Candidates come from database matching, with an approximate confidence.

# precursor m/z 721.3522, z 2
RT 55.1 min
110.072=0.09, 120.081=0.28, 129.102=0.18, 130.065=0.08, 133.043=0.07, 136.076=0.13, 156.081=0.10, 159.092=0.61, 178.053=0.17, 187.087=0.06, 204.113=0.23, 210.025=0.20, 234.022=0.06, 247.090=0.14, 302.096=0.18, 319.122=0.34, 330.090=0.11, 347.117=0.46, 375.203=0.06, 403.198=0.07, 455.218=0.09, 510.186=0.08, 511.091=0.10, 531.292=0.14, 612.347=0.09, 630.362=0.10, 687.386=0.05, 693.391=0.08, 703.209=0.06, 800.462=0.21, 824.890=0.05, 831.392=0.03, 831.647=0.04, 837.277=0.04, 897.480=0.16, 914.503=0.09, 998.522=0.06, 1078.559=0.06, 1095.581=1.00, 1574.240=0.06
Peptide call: WC(cam)PTGFKVGINY
Reliability: fairly high
Mass error: +2.7 ppm
Bonds covered: 4 of 11
Measured neutral mass: 1440.690 Da
Residues the ladder does not order: W1-C2, G5-F6, K7-Y12
Fragment ions: [(120.08, "F immonium"), (133.04, "C(cam) immonium"), (136.08, "Y immonium"), (159.09, "W immonium"), (319.12, "a2"), (347.12, "b2"), (403.20, "internal-PTGF"), (531.29, "internal-PTGFK"), (630.36, "internal-PTGFKV"), (693.39, "y6"), (897.48, "y8"), (998.52, "y9"), (1078.56, "y10-17"), (1095.58, "y10")]

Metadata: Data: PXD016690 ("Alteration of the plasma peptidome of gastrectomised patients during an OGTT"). Source species: Homo sapiens. Sample conditions: material: blood plasma; extract: acetonitrile precipitation and HLB solid-phase extraction (peptides). Sample preparation did not include digestion with a protease. Note that the instrument was Q Exactive.